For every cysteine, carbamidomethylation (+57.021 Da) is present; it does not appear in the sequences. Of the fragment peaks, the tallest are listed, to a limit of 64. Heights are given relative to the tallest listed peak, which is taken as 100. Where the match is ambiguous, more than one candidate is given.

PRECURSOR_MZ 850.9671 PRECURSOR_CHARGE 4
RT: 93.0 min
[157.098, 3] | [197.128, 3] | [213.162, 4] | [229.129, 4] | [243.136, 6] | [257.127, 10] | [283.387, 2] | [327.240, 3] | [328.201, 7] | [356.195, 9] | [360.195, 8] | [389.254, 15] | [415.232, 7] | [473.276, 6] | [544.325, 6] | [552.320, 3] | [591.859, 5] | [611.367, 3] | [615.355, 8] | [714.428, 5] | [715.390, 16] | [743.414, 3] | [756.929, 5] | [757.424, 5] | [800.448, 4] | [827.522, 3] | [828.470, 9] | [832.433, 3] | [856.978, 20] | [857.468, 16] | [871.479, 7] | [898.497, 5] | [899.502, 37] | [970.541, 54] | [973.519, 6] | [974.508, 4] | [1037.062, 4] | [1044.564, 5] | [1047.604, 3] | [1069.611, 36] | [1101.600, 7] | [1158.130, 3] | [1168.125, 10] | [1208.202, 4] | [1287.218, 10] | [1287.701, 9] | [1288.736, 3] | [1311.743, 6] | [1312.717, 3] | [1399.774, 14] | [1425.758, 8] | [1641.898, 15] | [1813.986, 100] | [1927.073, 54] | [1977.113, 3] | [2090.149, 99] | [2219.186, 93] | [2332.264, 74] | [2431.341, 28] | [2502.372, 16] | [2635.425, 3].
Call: VGAGAPVYLAAVLEYLTAEILELAGNAARDNKK
How sure: near certain, 99%
Mods: none; Chemical formula: C153H250N40O47; Precursor error: -0.3 ppm; Backbone bonds with an ion: 19 of 32; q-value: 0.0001; Order not shown by the fragments: V1-G2, A3-A5, P6-V7, L21-L23, G25-D30, N31-K33
Interpreted peaks:
389.254 → y3
973.519 → y9
1044.564 → y10
1399.774 → y13
756.929 → y14(2+)
1641.898 → y15
856.978 → y16(2+)
1813.986 → y17
1927.073 → y18
2090.149 → y19
2219.186 → y20
2332.264 → y21
2431.341 → y22
2502.372 → y23
1287.218 → y24(2+)
157.098 → b2
356.195 → b5
552.320 → b7
715.390 → b8
828.470 → b9
899.502 → b10
970.541 → b11
1069.611 → b12
1311.743 → b14
898.497 → y8-H2O
1037.062 → y19-NH3(2+)
1101.600 → y20-NH3(2+)
1158.130 → y21-NH3(2+)
328.201 → a5
197.128 → PV internal
213.162 → VL internal
243.136 → LE internal
257.127 → NAA internal
360.195 → PVY internal
473.276 → PVYL internal
615.355 → PVYLAA internal
757.424 → y14(2+) 13C

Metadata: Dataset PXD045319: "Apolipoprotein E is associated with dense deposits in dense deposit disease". Sample from Homo sapiens. Conditions of this sample: material: laser-microdissected glomeruli (FFPE kidney biopsy); clinical group: dense deposit disease. Digested with trypsin.